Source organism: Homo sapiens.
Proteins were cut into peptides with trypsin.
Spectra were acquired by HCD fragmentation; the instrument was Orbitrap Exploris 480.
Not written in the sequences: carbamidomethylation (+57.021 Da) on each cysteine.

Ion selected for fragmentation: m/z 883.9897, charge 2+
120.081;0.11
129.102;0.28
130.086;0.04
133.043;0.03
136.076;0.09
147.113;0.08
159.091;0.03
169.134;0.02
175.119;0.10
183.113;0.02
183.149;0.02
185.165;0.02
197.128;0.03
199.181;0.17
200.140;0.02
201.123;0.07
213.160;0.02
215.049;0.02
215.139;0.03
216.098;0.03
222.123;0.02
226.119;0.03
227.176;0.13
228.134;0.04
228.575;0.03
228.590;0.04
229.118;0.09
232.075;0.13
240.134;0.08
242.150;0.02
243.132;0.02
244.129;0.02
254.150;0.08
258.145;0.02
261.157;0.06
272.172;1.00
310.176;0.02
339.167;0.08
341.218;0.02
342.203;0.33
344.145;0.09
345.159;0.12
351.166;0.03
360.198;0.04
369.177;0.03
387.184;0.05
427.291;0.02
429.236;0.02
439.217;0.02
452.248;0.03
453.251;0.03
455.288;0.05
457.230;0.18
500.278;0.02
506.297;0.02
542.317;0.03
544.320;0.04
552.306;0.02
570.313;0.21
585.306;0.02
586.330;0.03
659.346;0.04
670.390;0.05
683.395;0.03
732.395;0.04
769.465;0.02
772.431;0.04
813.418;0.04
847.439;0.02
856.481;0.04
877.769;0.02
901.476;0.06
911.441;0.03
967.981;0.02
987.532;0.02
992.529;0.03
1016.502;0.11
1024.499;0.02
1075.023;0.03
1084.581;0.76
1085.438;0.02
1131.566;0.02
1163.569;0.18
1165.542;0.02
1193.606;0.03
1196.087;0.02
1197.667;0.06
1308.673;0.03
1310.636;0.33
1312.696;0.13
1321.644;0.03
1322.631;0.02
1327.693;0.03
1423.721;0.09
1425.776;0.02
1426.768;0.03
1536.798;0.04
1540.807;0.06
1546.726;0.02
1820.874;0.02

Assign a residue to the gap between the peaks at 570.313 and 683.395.
Here the gap is 113.082, a match for leucine or isoleucine (L/I) with its residue mass of 113.084.

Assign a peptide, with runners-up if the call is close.
1) ILDIDIPMSVGIIDPR (confidence 99%)

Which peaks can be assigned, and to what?
y1 +R (175.119), y2 +P (272.172), y4 +ID (500.278), y6 +GI (670.390), y7 +V (769.465), y8 +S (856.481), y9 +M (987.532), y10 +P (1084.581), y11 +I (1197.667), y12 +D (1312.696), y13 +I (1425.776), y14 +D (1540.807), b2 +IL (227.176), b3 +D (342.203), b4 +I (455.288), b5 +D (570.313), b6 +I (683.395), b5-H2O (552.306), a2 (199.181), a4 (427.291), a5 (542.317), internal LD-CO (201.123), internal SVG-H2O (226.119), internal LD (229.118), internal SVG (244.129), internal DID (344.145), internal LDID (457.230), internal PMSVGI (585.306), y13 isotope (1426.768)

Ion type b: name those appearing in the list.
b2, b3, b4, b5 and b6.

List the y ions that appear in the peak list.
y1, y2, y4, y6, y7, y8, y9, y10, y11, y12, y13 and y14.

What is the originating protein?
Alpha-globin transcription factor CP2 (TFCP2, Q12800), residues 149 to 164.